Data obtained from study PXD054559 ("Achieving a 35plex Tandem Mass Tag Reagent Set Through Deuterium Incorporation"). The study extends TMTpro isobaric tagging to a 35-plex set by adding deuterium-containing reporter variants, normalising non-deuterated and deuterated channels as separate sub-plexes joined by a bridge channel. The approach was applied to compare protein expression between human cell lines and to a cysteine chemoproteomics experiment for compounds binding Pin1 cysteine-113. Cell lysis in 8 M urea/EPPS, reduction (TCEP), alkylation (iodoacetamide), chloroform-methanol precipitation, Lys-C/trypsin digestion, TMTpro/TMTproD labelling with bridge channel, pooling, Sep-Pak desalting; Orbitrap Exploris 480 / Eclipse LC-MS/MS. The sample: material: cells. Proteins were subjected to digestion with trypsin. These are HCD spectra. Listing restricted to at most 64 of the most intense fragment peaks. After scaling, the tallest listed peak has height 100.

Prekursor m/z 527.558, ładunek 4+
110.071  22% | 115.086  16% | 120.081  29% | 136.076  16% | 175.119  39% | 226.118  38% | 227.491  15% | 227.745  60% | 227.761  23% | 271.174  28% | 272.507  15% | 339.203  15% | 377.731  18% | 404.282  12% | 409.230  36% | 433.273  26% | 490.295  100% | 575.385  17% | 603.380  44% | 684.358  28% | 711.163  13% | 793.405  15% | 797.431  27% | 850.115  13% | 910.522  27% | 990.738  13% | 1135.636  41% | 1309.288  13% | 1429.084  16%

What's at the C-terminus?
The residue is arginine (R).

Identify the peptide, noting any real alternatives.
[+304.2071]-QGILGAQPQLIFQPHR
Match confidence: 0.99
Runners-up: nothing close

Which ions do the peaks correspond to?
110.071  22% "imm. H" | 115.086  16% "none" | 120.081  29% "imm. F" | 136.076  16% "none" | 175.119  39% "y1" | 226.118  38% "QP internal" | 227.491  15% "none" | 227.745  60% "none" | 227.761  23% "none" | 271.174  28% "none" | 272.507  15% "none" | 339.203  15% "PQL internal" | 377.731  18% "none" | 404.282  12% "none" | 409.230  36% "y3" | 433.273  26% "b1" | 490.295  100% "b2" | 575.385  17% "a3" | 603.380  44% "b3" | 684.358  28% "y5" | 711.163  13% "none" | 793.405  15% "none" | 797.431  27% "y6" | 850.115  13% "none" | 910.522  27% "y7" | 990.738  13% "none" | 1135.636  41% "y9" | 1309.288  13% "none" | 1429.084  16% "none"

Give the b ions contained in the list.
b1, b2 and b3.

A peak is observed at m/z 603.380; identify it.
What appears at m/z 603.380 is b3, namely the first 3 residues (QGI), charge 1+.

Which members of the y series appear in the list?
y1, y3, y5, y6, y7 and y9.